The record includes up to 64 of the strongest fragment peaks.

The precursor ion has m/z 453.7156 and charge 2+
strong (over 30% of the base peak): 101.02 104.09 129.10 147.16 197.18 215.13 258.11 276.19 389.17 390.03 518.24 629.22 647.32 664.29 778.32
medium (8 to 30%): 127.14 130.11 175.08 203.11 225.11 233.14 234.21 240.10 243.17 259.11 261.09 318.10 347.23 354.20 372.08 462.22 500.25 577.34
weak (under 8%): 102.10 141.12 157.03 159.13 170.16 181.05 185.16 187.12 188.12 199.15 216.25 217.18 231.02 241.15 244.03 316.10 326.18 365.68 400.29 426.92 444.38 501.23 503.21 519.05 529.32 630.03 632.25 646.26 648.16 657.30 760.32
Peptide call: GAMEELEK
Match confidence: 98%
Other possibilities: none in contention
Observed mass: 905.417 Da
Stretches of unproven order: G1-A2, E4-L6
Assignments: 101.02 a2, 104.09 M immonium, 129.10 b2, 147.16 y1, 276.19 y2, 389.17 b4 or y3, 390.03 y6++, 500.25 b5-H2O or y4-H2O, 518.24 y4 or b5, 647.32 y5, 648.16 y5 isotope, 760.32 b7, 778.32 y6

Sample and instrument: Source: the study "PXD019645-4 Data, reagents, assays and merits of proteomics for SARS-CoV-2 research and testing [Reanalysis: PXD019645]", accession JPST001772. Digestion protease: trypsin. Instrument = Orbitrap Fusion Lumos. Fragment tolerance: 0.5 m/z.